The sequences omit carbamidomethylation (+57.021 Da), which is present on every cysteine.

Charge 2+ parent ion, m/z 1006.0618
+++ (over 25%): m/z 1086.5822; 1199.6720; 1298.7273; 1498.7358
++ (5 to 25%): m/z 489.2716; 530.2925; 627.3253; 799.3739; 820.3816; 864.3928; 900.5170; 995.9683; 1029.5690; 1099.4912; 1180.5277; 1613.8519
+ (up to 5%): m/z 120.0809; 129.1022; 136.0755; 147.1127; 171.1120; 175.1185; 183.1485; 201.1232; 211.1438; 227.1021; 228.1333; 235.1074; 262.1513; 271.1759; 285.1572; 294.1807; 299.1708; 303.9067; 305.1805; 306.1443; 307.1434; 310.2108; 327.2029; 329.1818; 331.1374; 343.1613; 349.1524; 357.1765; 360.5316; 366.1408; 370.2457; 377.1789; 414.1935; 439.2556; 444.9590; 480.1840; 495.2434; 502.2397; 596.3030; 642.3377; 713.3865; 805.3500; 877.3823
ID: VAGGLDSLVLGEGQILSQVR
P(correct): 0.99
Modifications: none
Monoisotopic mass: 2010.1110 Da
Mass error: -0.9 ppm
Intensity explained: 60%
Source protein: Glutamyl-tRNA reductase (PPAR00522_LOCUS8742, A0A7S0YII9)
Protein positions: 217-236
Precursor neutral mass: 2010.109 Da
Stretches of unproven order: V1-A2, L5-L8, G13-L16, S17-V19
Matched peaks:
  171.1120 b2
  175.1185 y1
  201.1232 int(SL)
  228.1333 b3
  285.1572 b4
  299.1708 int(GQI)
  329.1818 int(LSQ)
  343.1613 int(GGLD)
  357.1765 int(LGEG)
  489.2716 y4
  713.3865 b8
  900.5170 y8
  1029.5690 y9
  1086.5822 y10
  1199.6720 y11
  1298.7273 y12

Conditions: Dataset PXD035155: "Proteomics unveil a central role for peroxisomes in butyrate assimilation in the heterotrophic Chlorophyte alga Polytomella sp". Organism of origin: Polytomella sp. SAG 198.80. Conditions of this sample: strain: SAG 198.80; material: cells; medium: HBP medium with butyrate (1 gC/L); time: exponential growth phase. Peptides were generated by digestion with trypsin. Spectra from Q Exactive HF.